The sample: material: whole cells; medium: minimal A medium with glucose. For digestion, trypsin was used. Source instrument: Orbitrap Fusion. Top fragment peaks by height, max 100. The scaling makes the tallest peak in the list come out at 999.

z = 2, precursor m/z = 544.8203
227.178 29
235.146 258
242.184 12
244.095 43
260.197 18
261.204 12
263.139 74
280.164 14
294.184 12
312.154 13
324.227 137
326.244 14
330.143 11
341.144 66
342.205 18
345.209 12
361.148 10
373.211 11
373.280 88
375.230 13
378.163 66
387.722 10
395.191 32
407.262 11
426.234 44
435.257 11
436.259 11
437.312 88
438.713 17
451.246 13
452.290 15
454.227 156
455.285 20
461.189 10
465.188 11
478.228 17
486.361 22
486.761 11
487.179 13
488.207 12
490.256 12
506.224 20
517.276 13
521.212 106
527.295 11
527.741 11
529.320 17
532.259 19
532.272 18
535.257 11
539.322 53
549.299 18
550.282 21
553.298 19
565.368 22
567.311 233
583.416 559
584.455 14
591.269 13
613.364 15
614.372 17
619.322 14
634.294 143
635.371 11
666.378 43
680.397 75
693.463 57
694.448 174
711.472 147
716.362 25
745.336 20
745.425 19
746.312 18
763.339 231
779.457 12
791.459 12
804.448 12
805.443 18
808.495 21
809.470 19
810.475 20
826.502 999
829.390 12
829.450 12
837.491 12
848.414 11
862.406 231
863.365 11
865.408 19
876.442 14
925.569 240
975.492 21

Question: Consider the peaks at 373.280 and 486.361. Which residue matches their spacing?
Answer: The step is 113.081; leucine or isoleucine (L/I) has residue mass 113.084 and matches it.

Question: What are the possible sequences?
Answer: YVDQPLLIK 99%

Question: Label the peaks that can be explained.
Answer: 235.146: a2, 242.184: y2-H2O, 244.095: internal DQ, 260.197: y2, 263.139: b2, 324.227: internal PLL, 341.144: internal DQP, 373.280: y3, 378.163: b3, 437.312: internal PLLI, 454.227: internal DQPL, 478.228: a4, 486.361: y4, 488.207: b4-H2O, 506.224: b4, 583.416: y5, 694.448: y6-NH3, 711.472: y6, 716.362: b6, 808.495: y7-H2O, 809.470: y7-NH3, 810.475: y7-NH3 13C, 826.502: y7, 829.450: b7, 925.569: y8